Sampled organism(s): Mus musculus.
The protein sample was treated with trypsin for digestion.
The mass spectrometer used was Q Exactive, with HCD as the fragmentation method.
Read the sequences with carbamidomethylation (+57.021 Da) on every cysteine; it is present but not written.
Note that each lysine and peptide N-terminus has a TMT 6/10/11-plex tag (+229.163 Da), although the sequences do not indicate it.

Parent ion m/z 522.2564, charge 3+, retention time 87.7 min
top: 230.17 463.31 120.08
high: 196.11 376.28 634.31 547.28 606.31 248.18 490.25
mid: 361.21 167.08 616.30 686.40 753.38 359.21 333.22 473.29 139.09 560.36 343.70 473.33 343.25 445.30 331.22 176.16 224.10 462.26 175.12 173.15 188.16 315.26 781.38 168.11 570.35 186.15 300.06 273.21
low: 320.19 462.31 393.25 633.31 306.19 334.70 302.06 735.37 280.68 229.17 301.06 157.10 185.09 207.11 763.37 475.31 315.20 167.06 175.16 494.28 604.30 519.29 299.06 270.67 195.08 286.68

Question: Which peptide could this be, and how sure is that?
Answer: MEGSFGS(+79.97)PSK
Est. probability: 0.99

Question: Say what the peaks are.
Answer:
376.28	y1+
463.31	y2+
560.36	y3+
280.68	y3++
361.21	b1+
490.25	b2+
547.28	b3+
634.31	b4+
781.38	b5+
445.30	y2-H2O+
315.20	y4-H3PO4++
686.40	y5-H3PO4+
343.70	y5-H3PO4++
616.30	b4-H2O+
763.37	b5-H2O+
333.22	a1+
462.26	a2+
519.29	a3+
606.31	a4+
753.38	a5+
157.10	internal-PS-CO
167.08	internal-PS-H2O
185.09	internal-PS
120.08	F immonium
230.17	tag ion

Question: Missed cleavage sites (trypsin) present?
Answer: No, none.

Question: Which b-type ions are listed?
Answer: b1, b2, b3, b4 and b5.

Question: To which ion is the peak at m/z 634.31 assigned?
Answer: m/z 634.31 is b4+: the first 4 residues (MEGS), charge 1+.

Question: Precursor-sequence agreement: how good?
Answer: +4.1 ppm, based on a calculated m/z of 522.2543.